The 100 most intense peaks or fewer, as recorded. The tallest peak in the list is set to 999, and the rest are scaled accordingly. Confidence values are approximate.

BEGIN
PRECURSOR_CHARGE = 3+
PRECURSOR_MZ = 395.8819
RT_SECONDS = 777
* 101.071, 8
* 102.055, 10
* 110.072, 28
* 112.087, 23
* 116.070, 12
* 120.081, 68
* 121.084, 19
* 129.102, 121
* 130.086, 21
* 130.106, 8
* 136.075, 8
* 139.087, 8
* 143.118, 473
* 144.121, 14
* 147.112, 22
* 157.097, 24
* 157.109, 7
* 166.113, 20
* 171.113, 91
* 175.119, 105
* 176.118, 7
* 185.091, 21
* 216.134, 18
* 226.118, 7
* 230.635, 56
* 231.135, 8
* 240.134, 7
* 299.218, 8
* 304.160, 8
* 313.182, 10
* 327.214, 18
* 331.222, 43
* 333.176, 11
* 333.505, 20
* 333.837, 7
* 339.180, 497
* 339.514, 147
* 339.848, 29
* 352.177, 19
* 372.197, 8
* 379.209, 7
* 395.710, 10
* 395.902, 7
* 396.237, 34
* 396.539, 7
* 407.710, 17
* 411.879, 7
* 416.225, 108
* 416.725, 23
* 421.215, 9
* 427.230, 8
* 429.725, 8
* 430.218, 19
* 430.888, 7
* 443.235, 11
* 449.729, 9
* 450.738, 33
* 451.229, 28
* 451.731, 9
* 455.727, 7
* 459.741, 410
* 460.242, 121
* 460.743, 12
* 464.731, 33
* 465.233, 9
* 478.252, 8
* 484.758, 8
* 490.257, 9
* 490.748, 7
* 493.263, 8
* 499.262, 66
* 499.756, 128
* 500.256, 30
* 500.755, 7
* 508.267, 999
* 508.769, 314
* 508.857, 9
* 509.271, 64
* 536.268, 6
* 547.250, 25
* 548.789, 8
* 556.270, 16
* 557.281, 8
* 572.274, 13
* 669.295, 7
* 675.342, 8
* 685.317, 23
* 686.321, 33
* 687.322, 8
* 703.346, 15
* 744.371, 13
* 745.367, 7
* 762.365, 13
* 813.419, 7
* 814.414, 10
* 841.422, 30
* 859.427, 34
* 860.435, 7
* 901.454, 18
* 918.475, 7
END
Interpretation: AVPSKNEERR
Confidence: 99%
Modifications: none; Chemical formula: C48H84N18O17; Theoretical neutral mass: 1184.6262 Da; Cleavages seen: 7 of 9; Order not fixed by the main ion series: A1-V2, N6-E7
Fragment matches: 102.06 = imm(E); 112.09 = imm(R-NH3); 143.12 = a2; 144.12 = a2 M+1; 157.10 = int(PS-CO); 157.11 = y1-H2O; 166.11 = y2(2+); 171.11 = b2; 175.12 = y1; 185.09 = int(PS); 216.13 = int(SK); 230.64 = y3(2+); 231.14 = y3(2+) M+1; 331.22 = y2; 339.18 = y8(3+); 339.51 = y8(3+) M+1; 339.85 = y8(3+) M+2; 352.18 = y5(2+); 407.71 = y6-NH3(2+); 416.23 = y6(2+); 416.73 = y6(2+) M+1; 427.23 = int(PSKN); 443.24 = y3-NH3; 450.74 = y7-H2O(2+); 451.23 = y7-NH3(2+); 451.73 = y7-NH3(2+) M+1; 459.74 = y7(2+); 460.24 = y7(2+) M+1; 460.74 = y7(2+) M+2; 499.26 = y8-H2O(2+); 499.76 = y8-NH3(2+); 500.26 = y8-NH3(2+) M+1; 500.76 = y8-NH3(2+) M+2; 508.27 = y8(2+); 508.77 = y8(2+) M+1; 509.27 = y8(2+) M+2; 556.27 = int(PSKNE); 572.27 = y4-NH3; 685.32 = int(PSKNEE); 686.32 = y5-NH3; 687.32 = y5-NH3 M+1; 703.35 = y5; 814.41 = y6-NH3; 901.45 = y7-NH3; 918.48 = y7

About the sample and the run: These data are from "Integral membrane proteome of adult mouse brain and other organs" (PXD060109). Origin (species): Mus musculus. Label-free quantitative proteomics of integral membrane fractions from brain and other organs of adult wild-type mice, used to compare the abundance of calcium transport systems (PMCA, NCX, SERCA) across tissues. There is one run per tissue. The sample: genotype: wild type; material: skeletal muscle; extract: integral membrane fraction (carbonate-extracted); time: adult. Proteins were proteolysed with trypsin.